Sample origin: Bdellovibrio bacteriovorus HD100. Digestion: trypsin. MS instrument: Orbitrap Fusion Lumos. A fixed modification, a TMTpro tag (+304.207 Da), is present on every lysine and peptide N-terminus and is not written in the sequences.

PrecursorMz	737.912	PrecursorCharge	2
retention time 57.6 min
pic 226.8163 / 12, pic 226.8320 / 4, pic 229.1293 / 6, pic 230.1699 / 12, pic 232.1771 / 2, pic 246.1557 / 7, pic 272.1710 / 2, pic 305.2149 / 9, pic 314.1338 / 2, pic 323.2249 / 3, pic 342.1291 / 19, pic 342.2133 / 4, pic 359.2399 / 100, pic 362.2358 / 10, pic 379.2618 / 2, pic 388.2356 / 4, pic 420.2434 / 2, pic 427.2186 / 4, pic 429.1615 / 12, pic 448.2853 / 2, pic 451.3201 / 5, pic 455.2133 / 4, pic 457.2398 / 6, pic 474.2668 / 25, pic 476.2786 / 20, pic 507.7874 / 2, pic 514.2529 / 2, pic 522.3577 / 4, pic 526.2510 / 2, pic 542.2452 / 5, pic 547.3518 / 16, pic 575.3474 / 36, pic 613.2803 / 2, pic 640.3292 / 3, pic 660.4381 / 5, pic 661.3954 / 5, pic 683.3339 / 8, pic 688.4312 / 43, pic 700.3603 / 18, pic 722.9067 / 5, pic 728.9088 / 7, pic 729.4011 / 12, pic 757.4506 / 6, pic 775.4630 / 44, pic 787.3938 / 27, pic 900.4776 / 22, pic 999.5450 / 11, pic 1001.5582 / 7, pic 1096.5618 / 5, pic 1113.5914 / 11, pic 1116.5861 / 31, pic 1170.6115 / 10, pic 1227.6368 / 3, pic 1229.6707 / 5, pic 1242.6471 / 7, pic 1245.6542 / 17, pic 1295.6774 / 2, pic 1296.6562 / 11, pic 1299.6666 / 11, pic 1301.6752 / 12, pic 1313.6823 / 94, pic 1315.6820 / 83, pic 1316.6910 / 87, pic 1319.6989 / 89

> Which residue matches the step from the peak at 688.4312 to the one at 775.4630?
The separation is 87.0318, consistent with serine (S) at residue mass 87.0320.

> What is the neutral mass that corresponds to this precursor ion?
Subtract 1.00728 from the m/z and multiply the result by 2: 1473.809 Da.

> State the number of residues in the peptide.
11 amino acid residues.

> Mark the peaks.
mz,ion
246.16,y2 +AR
359.24,y3 +I
474.27,y4 +D
700.36,y6 +PE
787.39,y7 +S
900.48,y8 +I
999.55,y9 +V
1113.59,y10 +N
362.24,b1 +G
476.28,b2 +N
575.35,b3 +V
688.43,b4 +I
775.46,b5 +S
1001.56,b7 +PE
1116.59,b8 +D
1229.67,b9 +I
229.13,y2-17
342.21,y3-17
457.24,y4-17
683.33,y6-17
1096.56,y10-17
757.45,b5-18
448.29,a2
547.35,a3
660.44,a4
728.91,parent-18^2
729.40,parent-17^2
314.13,internal-SPE
342.13,internal-PED
427.22,internal-ISPE
429.16,internal-SPED
455.21,internal-PEDI
526.25,internal-PEDIA
305.21,intact tag

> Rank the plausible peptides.
GNVISPEDIAR (0.99)

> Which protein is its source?
Leucine--tRNA ligase (leuS, Q6MQU3), residues 575 to 585.